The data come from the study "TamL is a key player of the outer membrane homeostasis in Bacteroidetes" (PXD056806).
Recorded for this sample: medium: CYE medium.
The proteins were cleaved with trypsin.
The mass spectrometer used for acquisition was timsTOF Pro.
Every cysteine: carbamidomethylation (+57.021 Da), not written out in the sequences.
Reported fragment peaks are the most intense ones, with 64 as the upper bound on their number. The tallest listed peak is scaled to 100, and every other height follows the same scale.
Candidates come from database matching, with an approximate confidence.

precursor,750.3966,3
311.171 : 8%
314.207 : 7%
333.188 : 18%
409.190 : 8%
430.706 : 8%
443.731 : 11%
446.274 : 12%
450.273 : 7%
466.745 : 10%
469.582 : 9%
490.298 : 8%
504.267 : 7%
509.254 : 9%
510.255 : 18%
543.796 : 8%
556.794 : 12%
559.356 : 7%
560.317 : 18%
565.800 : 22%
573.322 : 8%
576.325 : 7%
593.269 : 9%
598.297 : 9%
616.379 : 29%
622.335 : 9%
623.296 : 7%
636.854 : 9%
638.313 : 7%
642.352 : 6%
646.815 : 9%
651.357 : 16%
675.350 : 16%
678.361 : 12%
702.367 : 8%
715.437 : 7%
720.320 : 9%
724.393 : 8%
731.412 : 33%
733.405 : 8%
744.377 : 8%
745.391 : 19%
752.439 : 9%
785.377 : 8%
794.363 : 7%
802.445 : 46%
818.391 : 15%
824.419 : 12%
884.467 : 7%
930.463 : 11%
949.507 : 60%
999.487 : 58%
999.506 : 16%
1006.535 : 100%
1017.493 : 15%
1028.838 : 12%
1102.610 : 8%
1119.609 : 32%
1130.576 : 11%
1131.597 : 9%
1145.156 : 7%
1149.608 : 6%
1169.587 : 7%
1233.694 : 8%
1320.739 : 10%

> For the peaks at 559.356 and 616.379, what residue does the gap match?
It works out to 57.023, which fits glycine (G) (residue mass 57.021).

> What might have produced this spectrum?
GYRVPEDISIIGFADGILASR
Reliability: good

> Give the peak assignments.
314.207 [ISI internal]; 333.188 [y3]; 409.190 [b7(2+)]; 446.274 [y4]; 466.745 [y9-17(2+)]; 509.254 [b9(2+)]; 556.794 [b10-18(2+)]; 559.356 [y5]; 560.317 [y11(2+)]; 565.800 [b10(2+)]; 573.322 [b5]; 616.379 [y6]; 622.335 [b11(2+)]; 651.357 [y13-18(2+)]; 702.367 [b6]; 724.393 [b13(2+)]; 731.412 [y7]; 802.445 [y8]; 930.463 [b8]; 949.507 [y9]; 999.487 [b9-18]; 1006.535 [y10]; 1017.493 [b9]; 1102.610 [y11-17]; 1119.609 [y11]; 1130.576 [b10]

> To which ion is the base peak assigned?
Assignment for m/z 1006.535: y10, i.e. the last 10 residues (GFADGILASR), charge 1+.

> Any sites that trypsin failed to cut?
1 altogether: after R3.

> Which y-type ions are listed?
y3, y4, y5, y6, y7, y8, y9, y10 and y11.